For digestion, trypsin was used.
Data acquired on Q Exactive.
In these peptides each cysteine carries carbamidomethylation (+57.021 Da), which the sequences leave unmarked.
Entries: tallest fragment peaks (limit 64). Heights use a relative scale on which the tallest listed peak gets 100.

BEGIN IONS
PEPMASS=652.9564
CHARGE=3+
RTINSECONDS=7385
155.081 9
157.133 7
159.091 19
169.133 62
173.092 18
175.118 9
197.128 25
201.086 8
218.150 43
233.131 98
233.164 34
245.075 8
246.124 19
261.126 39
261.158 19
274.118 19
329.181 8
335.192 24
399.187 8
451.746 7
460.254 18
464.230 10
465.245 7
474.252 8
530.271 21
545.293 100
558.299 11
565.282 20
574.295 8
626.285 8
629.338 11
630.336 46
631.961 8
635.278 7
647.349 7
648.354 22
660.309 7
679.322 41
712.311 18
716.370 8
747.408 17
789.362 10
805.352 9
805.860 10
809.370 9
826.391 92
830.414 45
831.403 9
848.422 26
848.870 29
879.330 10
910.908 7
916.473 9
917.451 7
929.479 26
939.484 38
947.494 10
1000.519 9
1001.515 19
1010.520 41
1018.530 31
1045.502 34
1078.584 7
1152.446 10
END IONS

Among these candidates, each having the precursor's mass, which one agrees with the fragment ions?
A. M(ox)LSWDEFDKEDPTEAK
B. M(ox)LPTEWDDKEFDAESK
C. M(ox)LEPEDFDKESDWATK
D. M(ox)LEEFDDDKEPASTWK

A
b and y ion matches: 9 for A, 2 for B, 2 for C and 2 for D.

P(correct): 0.99
Explained peaks: 159.09: immonium W; 197.13: b2-64; 218.15: y2; 233.13: a2; 261.13: b2; 329.18: y3-18; 399.19: int(PTEA); 545.29: y5; 660.31: y6; 712.31: y12^2; 789.36: y7; 805.35: y13^2; 805.86: y13^2 M+1; 848.87: y14^2; 917.45: y8
Probable second peptide in the scan: EAPLHVSNVAIFNTETSK, charge 3, m/z 653.01; its peaks: 201.09: b2; 335.19: y3; 565.28: y5; 647.35: b6; 679.32: y6; 826.39: y7; 848.42: b8; 947.49: b9; 1018.53: b10